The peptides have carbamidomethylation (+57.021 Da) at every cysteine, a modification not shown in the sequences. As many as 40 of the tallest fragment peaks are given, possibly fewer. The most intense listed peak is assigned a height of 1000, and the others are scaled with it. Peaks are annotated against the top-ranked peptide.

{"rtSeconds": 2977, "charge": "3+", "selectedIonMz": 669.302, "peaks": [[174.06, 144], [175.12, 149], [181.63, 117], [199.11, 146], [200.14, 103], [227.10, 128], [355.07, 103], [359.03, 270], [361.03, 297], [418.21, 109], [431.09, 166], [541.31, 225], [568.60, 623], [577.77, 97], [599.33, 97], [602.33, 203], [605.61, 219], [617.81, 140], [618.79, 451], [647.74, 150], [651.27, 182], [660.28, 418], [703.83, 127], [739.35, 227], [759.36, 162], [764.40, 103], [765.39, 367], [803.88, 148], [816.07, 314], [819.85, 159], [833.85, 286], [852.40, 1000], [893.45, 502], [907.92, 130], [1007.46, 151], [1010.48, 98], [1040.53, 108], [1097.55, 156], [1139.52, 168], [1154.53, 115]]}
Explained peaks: y1 +R at 175.12, y5 at 599.33, y6 +C at 759.36, y9 +PAL at 1040.53, y10 +G at 1097.55, y11²⁺ +H at 617.81, y13²⁺ +GD at 703.83, y14²⁺ +A at 739.35, y15²⁺ +E at 803.88, y16²⁺ +P at 852.40, y16³⁺ at 568.60, b1 +(+42.01)-M at 174.06, y17-H2O²⁺ at 907.92
Peptide: (+42.01)-MEPEAGDHGPALCSLHSR
Chance of being right: 99%
Formula: C82H128N26O29S2; Calculated monoisotopic mass: 2004.8782 Da; Explained intensity: 36%; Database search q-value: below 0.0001; Protein's organism: Cricetulus griseus; Measured neutral mass: 2004.884 Da; Stretches of unproven order: G6-D7, P10-L12, S14-S17

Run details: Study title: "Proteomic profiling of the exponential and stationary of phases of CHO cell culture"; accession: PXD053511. The sample derives from Cricetulus griseus. The sample: strain: CHO-K1GS (non-antibody producing); material: cell pellet; medium: CD FortiCHO with 4 mM L-glutamine; treatment: cycloheximide before harvest; dose: 100 µg/ml for 5 min; time: 96 h (exponential phase). Cleaved with trypsin. Fragmentation by HCD; spectra measured on Orbitrap Eclipse.